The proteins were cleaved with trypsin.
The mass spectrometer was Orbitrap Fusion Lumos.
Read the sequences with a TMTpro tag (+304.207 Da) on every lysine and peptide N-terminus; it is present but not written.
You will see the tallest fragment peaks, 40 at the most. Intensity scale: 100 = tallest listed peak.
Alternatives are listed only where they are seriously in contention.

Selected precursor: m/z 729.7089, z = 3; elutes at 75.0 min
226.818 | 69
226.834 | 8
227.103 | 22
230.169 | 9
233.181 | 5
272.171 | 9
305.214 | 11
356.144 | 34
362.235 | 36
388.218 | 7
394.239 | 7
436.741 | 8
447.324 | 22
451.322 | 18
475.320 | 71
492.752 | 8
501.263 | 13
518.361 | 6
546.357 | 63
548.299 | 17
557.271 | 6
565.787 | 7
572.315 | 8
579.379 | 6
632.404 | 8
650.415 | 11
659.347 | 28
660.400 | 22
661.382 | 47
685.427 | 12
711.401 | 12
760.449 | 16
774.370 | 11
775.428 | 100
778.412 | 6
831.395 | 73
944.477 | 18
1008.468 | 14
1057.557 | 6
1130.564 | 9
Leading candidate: ADGINPEELLGN(deam)SSAAAPR
Assignment confidence: 99%
Alternatives: none
Modifications: deamidation on N12
Monoisotopic mass: 2186.1140 Da
Backbone bonds with an ion: 10 of 18
Observed mass: 2186.105 Da
Order taken from the database: A1-G3, P6-E8, S14-A17, P18-R19
Labelled peaks: 272.171 -> y2, 572.315 -> y6, 659.347 -> y7, 774.370 -> y8, 831.395 -> y9, 944.477 -> y10, 1057.557 -> y11, 548.299 -> b3, 661.382 -> b4, 775.428 -> b5, 1130.564 -> b8, 356.144 -> int PEE, 305.214 -> whole tag